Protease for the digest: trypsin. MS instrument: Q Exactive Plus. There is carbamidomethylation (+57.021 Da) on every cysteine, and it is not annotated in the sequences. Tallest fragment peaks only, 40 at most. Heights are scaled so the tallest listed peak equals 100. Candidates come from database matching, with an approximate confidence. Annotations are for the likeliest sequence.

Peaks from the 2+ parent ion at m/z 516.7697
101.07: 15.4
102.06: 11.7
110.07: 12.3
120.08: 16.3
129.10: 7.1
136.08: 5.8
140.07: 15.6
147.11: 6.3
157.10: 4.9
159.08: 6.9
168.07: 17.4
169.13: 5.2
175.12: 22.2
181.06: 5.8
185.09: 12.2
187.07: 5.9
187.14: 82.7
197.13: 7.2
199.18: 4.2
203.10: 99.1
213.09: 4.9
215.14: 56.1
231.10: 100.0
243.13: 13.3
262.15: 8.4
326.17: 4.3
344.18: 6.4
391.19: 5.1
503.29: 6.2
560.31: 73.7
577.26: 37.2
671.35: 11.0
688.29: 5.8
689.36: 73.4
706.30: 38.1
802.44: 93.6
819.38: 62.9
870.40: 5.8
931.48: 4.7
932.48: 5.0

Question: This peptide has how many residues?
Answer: Its length is 9 residues.

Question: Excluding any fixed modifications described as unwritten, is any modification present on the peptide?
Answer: Nope.

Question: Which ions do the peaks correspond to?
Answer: 102.06 (Imm-E); 159.08 (int GT); 175.12 (y1); 187.07 (int EG); 203.10 (a2); 213.09 (b2-H2O); 215.14 (int EL-CO); 231.10 (b2); 243.13 (int EL); 326.17 (b3-H2O); 344.18 (b3); 503.29 (y4); 560.31 (y5); 671.35 (y6-H2O); 689.36 (y6); 802.44 (y7); 931.48 (y8); 932.48 (y8 isotope)

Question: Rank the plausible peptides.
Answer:
#1 TELEGTNIR 99%

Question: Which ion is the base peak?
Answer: m/z 231.10 is assigned as b2, that is, the first 2 residues (TE), charge 1+.